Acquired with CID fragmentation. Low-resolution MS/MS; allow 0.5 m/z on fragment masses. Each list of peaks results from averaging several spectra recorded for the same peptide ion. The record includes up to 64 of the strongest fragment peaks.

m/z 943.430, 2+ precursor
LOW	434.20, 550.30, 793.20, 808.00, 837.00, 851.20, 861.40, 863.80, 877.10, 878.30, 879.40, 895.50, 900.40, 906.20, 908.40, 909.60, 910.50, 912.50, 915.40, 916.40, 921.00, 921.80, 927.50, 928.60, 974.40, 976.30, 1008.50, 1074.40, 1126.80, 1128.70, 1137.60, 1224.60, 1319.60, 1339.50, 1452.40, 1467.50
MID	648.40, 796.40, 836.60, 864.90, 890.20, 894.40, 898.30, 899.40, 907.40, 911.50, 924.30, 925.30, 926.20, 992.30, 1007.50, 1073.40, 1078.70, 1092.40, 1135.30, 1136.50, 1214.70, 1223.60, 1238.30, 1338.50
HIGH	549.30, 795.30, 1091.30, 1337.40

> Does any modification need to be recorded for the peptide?
Yes, it bears oxidation on M4.

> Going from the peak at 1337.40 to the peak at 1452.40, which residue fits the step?
The residue matching the gap of 115.00 is aspartate (D), residue mass 115.03.

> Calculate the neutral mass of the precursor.
1884.845 Da, obtained as 2 × (m/z − 1.00728).

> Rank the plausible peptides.
DVGM[Oxidation]DESEIVFVDWTK
Probability: 0.99

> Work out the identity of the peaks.
y3 = 434.20, y4 = 549.30, y4 iso1 = 550.30, y5 = 648.40, y6 = 795.30, y6 iso1 = 796.40, y13++ = 808.00, a8 = 851.20, y7 = 894.40, y7 iso1 = 895.50, b9 = 992.30, y8 = 1007.50, y8 iso1 = 1008.50, b10-H2O = 1073.40, b10-H2O iso1 = 1074.40, b10 = 1091.30, b10 iso1 = 1092.40, y9 = 1136.50, y9 iso1 = 1137.60, y10 = 1223.60, y10 iso1 = 1224.60, b11 = 1238.30, b12-H2O = 1319.60, b12 = 1337.40, b12 iso1 = 1338.50, b13 = 1452.40, y12 = 1467.50

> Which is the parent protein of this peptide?
Alpha-1-acid glycoprotein (Orm1, P02764), residues 165 to 180.

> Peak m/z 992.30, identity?
m/z 992.30 is due to b9, that is, the first 9 residues (DVGMDESEI), charge 1+.

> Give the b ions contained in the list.
b9, b10, b11, b12 and b13.